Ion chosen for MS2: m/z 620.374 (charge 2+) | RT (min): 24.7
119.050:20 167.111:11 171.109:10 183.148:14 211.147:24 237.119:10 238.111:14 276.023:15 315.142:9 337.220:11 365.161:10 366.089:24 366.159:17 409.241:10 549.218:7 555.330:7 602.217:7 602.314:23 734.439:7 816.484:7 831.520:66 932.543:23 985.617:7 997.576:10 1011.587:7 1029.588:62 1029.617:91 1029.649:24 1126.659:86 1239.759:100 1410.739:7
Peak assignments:
y7: 831.520
y8 +T: 932.543
y9 +P: 1029.617
y10 +P: 1126.659
b2 +LP: 211.147
b4 +PT: 409.241
y9-H2O: 1011.587
y10-NH3^2: 555.330
a2: 183.148
Peptide candidates:
  LPPTPISVIFR	likely
Precursor neutral mass: 1238.733 Da

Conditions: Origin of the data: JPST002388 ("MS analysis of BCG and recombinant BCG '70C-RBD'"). The sample: organism: Mycobacterium bovis BCG; medium: Sauton medium; extract: SDS-PAGE gel band, in-gel trypsin digest. Proteins were subjected to digestion with trypsin. Mass spectrometer used: TripleTOF 5600.